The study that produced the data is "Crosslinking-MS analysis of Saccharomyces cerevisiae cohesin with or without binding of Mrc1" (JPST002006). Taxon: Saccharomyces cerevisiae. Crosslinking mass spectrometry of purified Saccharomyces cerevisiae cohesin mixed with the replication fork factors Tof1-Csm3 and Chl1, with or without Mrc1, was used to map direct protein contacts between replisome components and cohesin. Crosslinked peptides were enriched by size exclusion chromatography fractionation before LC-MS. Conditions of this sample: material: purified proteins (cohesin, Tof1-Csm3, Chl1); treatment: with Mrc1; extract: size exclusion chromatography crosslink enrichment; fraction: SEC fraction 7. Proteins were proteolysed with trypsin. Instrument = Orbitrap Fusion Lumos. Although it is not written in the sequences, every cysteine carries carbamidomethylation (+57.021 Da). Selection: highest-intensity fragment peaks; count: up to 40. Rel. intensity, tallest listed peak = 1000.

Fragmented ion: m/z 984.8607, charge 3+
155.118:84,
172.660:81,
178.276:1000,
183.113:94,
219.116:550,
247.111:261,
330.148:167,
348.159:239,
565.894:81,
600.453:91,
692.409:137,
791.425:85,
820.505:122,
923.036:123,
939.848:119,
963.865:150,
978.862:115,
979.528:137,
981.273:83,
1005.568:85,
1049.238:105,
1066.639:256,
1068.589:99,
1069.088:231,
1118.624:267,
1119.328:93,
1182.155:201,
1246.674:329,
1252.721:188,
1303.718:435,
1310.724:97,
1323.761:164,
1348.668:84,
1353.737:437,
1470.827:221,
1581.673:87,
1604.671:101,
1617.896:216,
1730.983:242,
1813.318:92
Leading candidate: M(+15.99)VTLEQVEYLLFFAWFVKYQLLR
Posterior probability: 0.99
PTMs: oxidation on M1
Theoretical neutral mass: 2951.5659 Da
Bonds covered: 13 of 22
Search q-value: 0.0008
Measured neutral mass: 2951.560 Da
Ion assignments:
ion	m/z
b2-CH4SO	183.113
a2	219.116
b2	247.111
b3-H2O	330.148
b3	348.159
y5	692.409
y6	820.505
precursor-H2O+++	978.862
y8	1066.639
y16++	1068.589
y16++ iso1	1069.088
y18++	1182.155
y19++	1246.674
y9	1252.721
y10	1323.761
y21++	1353.737
y11	1470.827
y12	1617.896
y13	1730.983